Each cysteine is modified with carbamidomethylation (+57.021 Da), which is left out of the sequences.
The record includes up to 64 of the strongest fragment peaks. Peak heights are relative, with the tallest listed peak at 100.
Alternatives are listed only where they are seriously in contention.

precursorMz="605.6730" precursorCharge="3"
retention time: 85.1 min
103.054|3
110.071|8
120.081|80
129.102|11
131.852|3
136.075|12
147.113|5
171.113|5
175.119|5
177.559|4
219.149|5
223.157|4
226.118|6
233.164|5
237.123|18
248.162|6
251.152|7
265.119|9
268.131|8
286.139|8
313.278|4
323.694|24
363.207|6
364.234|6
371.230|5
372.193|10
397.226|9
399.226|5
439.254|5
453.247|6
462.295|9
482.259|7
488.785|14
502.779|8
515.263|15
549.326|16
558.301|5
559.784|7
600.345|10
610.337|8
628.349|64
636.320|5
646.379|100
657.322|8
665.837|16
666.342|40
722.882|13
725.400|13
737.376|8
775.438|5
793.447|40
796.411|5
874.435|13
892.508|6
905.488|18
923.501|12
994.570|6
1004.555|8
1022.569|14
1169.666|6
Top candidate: TYLHLPPTVFPSTLTK (0.99)
Elemental formula: C87H135N19O23; Monoisotopic mass: 1813.9978 Da; Mass error: -0.4 ppm; Explained intensity: 73%; From protein: Ribosomal protein RPS10 (RPS10, A0A125YIP8); Residues: 86-101; Protein's organism: Toxoplasma gondii; Observed mass: 1813.997 Da; Residues the ladder does not order: T1-Y2, L3-H4, P7-T8, T13-L14
Fragment matches:
103.054|3 unassigned
110.071|8 immonium H
120.081|80 immonium F
129.102|11 y1-H2O
131.852|3 unassigned
136.075|12 immonium Y
147.113|5 y1
171.113|5 unassigned
175.119|5 unassigned
177.559|4 unassigned
219.149|5 unassigned
223.157|4 internal LH-CO
226.118|6 unassigned
233.164|5 unassigned
237.123|18 a2
248.162|6 y2
251.152|7 internal LH
265.119|9 b2
268.131|8 internal PST-H2O
286.139|8 internal PST
313.278|4 unassigned
323.694|24 y6(2+)
363.207|6 b6(2+)
364.234|6 internal LHL
371.230|5 unassigned
372.193|10 unassigned
397.226|9 y7(2+)
399.226|5 internal PSTL
439.254|5 unassigned
453.247|6 b8-H2O(2+)
462.295|9 y4
482.259|7 unassigned
488.785|14 unassigned
502.779|8 b9-H2O(2+)
515.263|15 b4
549.326|16 y5
558.301|5 unassigned
559.784|7 unassigned
600.345|10 unassigned
610.337|8 b5-H2O
628.349|64 b5
636.320|5 unassigned
646.379|100 y6
657.322|8 unassigned
665.837|16 unassigned
666.342|40 unassigned
722.882|13 unassigned
725.400|13 b6
737.376|8 unassigned
775.438|5 y7-H2O
793.447|40 y7
796.411|5 unassigned
874.435|13 unassigned
892.508|6 y8
905.488|18 b8-H2O
923.501|12 b8
994.570|6 a9
1004.555|8 b9-H2O
1022.569|14 b9
1169.666|6 y11-H2O

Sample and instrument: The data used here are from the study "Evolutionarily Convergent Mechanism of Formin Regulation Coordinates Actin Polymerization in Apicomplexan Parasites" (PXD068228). In terms of species, the sample is from Toxoplasma gondii ME49. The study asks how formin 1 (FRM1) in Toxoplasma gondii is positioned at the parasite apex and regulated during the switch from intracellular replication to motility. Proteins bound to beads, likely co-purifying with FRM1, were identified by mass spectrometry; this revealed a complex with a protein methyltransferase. Sample details: strain: ME49; extract: in-gel tryptic digest. For digestion, trypsin was used. What were the spectra measured on? Orbitrap Eclipse.